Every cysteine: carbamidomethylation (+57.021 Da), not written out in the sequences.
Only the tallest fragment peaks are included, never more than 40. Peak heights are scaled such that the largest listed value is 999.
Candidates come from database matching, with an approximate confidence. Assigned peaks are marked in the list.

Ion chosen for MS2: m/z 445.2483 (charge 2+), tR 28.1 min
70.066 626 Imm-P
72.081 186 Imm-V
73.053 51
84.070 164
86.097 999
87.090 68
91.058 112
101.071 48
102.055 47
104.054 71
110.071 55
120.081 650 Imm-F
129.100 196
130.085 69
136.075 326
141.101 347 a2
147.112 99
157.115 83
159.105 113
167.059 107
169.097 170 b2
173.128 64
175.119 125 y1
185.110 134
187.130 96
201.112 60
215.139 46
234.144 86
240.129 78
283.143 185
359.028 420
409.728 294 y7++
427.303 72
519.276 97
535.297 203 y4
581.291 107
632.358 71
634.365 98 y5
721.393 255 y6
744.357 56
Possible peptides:
  APSVFNVR, confident
PTMs: none | Formula: C40H64N12O11 | Calculated mass: 888.4818 Da | Precursor error: +0.3 ppm | Explained intensity: 41% | Bond coverage: 5 of 7 | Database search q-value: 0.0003 | Precursor neutral mass: 888.482 Da | Residues whose order the peaks leave open: F5-V7

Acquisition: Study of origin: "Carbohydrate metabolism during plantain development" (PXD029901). The sample was sourced from Musa AAB Group. Fruit pulp proteomes of two plantain banana cultivars were followed from bunch emergence to maturity to study starch and sugar synthesis and breakdown. Five plants per cultivar were sampled repeatedly, one fruit per plant, at successive weeks after bunch emergence (6 to 12 weeks analysed by proteomics), combined with metabolite quantification and flux modelling. Lyophilized fruit pulp; phenol extraction with ammonium acetate precipitation; 20 µg protein trypsin digested, C18 spin column cleanup; Ultimate 3000 UPLC with Q Exactive Orbitrap; label-free quantification in Progenesis with Mascot search. Sample details: material: fruit pulp; extract: phenol extraction, ammonium acetate precipitation, tryptic digest. The proteins had been digested by trypsin. Instrument = Q Exactive.